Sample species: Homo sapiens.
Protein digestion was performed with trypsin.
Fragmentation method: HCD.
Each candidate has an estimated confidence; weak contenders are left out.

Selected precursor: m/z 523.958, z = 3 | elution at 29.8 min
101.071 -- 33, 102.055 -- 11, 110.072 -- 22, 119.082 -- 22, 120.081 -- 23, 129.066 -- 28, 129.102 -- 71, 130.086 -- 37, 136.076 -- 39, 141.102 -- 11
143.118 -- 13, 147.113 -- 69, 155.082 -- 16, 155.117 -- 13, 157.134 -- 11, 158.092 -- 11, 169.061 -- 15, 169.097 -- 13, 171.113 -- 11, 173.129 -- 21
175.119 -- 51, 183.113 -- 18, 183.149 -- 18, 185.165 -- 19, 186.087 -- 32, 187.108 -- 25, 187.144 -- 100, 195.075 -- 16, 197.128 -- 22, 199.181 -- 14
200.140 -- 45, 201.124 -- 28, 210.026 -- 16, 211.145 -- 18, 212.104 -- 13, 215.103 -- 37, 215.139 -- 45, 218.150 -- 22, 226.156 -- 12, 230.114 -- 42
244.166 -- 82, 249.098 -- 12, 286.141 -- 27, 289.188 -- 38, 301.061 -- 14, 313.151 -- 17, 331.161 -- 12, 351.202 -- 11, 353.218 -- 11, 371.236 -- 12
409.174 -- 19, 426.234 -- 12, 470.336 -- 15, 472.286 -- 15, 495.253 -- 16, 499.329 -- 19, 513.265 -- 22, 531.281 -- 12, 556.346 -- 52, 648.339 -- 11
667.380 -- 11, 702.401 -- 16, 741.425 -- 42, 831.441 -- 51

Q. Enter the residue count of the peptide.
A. Residues: 16.

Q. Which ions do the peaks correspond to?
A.
  147.113 y1 +K
  218.150 y2 +A
  289.188 y3 +A
  499.329 y5 +PI
  556.346 y6 +G
  741.425 y8 +GQ
  230.114 b2 +TQ
  331.161 b3 +T
  531.281 b5 +IS
  129.102 y1-H2O
  130.086 y1-NH3
  200.140 y2-H2O
  201.124 y2-NH3
  667.380 y7-NH3
  212.104 b2-H2O
  313.151 b3-H2O
  426.234 b4-H2O
  513.265 b5-H2O
  353.218 internal-PIAA
  101.071 imm Q

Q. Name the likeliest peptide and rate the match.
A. TQTISLGQGQGPIAAK - 99%

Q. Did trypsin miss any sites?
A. No.

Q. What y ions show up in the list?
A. y1, y2, y3, y5, y6 and y8.

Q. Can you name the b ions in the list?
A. b2, b3 and b5.